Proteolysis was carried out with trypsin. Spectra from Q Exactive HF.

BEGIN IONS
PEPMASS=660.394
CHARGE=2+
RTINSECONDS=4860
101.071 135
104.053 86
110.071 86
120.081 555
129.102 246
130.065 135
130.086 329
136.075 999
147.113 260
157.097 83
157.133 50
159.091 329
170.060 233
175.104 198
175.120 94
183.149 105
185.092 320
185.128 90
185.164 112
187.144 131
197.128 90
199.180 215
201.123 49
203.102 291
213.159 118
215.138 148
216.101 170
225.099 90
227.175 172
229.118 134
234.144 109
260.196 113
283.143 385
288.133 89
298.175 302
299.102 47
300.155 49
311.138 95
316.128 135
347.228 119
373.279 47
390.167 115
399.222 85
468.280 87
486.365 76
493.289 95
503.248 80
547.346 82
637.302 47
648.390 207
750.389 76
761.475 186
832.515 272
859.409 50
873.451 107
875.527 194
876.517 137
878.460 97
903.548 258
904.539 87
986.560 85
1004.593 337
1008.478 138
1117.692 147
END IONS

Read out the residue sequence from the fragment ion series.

Precursor record: m/z 660.394 | charge 2+ | neutral mass 1318.773 Da.

Reading from the C-terminal end, the y series starts at water plus a proton (19.018):
y? 547.346: +528.328 = a gap, left open
y? 648.390: +101.044 = T
y? 761.475: +113.085 = L/I
y? 832.515: +71.040 = A
y? 903.548: +71.033 = A
y? 1004.593: +101.045 = T
y? 1117.692: +113.099 = L/I
Subtract the last y ion from the whole peptide (MH+): 202.09 = possibly A + M, or T + T

Together the steps give [gap 202.09]LTAALT[gap 528.328], with each open stretch written as its mass. Each L may be isoleucine.

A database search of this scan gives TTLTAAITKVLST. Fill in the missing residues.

202.09 Da is TT, whose residues add up to 202.095.
528.328 Da is KVLST, whose residues add up to 528.327.
Calculated mass 1318.771 Da; observed 1318.773 Da.

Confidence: firm
What each peak is: 175.104: a2, 185.092: b2-H2O, 203.102: b2, 298.175: b3-H2O, 399.222: b4-H2O, 547.346: y5, 648.390: y6, 761.475: y7, 832.515: y8, 903.548: y9, 1004.593: y10, 1117.692: y11